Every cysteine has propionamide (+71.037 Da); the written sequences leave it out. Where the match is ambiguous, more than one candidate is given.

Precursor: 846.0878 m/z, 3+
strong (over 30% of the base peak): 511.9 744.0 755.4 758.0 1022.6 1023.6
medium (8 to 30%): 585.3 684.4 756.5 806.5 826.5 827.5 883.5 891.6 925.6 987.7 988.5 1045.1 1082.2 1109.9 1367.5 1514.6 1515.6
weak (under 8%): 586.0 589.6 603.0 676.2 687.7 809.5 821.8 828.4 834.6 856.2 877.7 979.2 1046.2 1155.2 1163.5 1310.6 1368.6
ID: YAADIHDDVYFGFPVAPVLAAER
Confidence: highly likely
Chemical formula: C119H170N28O34; Bond coverage: 7 of 22; Order taken from the database: Y1-Y10, P17-R23
Marked peaks: y10++ 511.9; y11++ 585.3; b12++ 684.4; y13++ 687.7; y7 755.4; y7 isotope 756.5; b13++ 758.0; b14++ 806.5; y8 826.5; y8 isotope 827.5; b15++ 856.2; b16++ 891.6; y9 925.6; y10 1022.6; y10 isotope 1023.6; b10 1163.5; b11 1310.6; b12 1367.5; b12 isotope 1368.6; b13 1514.6; b13 isotope 1515.6

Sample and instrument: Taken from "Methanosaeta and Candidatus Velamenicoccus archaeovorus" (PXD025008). Conditions of this sample: run type: fraction series; organism: Methanosaeta and Candidatus Velamenicoccus archaeovorus (enrichment culture); material: cells; medium: methanogenic medium with limonene as carbon source; extract: 10 000 S pellet (10kS cells); fraction: gel slice 02. Digest: trypsin. Fragmentation by CID; spectra measured on LTQ Orbitrap Velos. Expect fragment mass errors of up to 0.5 m/z.